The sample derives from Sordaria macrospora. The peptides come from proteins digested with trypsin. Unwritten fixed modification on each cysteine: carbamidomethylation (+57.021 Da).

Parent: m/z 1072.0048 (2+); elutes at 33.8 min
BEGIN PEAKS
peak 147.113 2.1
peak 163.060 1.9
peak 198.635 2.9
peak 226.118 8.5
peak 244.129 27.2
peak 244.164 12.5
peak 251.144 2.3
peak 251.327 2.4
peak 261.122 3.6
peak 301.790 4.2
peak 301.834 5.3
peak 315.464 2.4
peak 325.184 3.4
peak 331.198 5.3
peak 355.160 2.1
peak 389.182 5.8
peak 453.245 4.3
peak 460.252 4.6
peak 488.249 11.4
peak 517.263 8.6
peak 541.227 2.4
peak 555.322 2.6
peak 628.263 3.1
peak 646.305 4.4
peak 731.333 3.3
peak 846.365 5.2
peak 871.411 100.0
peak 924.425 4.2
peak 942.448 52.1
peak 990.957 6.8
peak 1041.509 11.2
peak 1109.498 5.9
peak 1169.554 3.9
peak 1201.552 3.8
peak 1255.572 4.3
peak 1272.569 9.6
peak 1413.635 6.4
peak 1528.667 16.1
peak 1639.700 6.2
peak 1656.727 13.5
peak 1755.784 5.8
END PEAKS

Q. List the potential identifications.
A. YPQVQDDQQVAPGAEGESPK (99%)

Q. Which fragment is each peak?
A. 147.113: y1 +K; 244.164: y2 +P; 331.198: y3 +S; 517.263: y5 +GE; 646.305: y6 +E; 871.411: y9 +PGA; 942.448: y10 +A; 1041.509: y11 +V; 261.122: b2 +YP; 389.182: b3 +Q; 488.249: b4 +V; 731.333: b6 +QD; 846.365: b7 +D; 1201.552: b10 +QQV; 1272.569: b11 +A; 924.425: y10-H2O; 1255.572: b11-NH3; 460.252: a4; 226.118: internal PQ; 325.184: internal PQV; 355.160: internal PGAE; 453.245: internal PQVQ; 541.227: internal PGAEGE

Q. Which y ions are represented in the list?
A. y1, y2, y3, y5, y6, y9, y10 and y11.

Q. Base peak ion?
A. m/z 871.411: y9, the last 9 residues (PGAEGESPK), charge 1+.